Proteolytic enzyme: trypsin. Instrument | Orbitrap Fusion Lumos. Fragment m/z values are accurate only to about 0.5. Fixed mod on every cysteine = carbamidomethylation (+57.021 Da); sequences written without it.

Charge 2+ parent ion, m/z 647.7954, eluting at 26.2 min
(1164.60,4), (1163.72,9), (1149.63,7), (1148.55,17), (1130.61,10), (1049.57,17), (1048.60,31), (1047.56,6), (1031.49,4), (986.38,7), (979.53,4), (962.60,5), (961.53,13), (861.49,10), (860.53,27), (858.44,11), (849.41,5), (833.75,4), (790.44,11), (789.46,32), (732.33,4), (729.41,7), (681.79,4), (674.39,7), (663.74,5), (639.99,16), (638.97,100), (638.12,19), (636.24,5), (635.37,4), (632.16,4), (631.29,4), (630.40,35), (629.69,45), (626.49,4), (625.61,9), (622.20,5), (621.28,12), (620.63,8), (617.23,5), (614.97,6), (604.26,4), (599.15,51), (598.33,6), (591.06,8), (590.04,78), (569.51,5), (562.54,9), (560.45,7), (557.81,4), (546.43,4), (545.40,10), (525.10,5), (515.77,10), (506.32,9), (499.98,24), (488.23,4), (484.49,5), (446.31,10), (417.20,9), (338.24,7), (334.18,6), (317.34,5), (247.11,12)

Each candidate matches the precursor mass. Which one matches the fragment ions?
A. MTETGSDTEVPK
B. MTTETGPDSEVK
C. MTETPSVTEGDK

B.

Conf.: 98%
Matched peaks:
- 334.18: b3
- 560.45: y5-NH3
- 621.28: b6
- 622.20: b6 iso1
- 638.97: p-H2O++
- 674.39: y6
- 961.53: y9
- 962.60: y9 iso1
- 1031.49: b10-H2O
- 1130.61: b11-H2O
- 1148.55: b11
- 1149.63: b11 iso1
- 1163.72: y11
- 1164.60: y11 iso1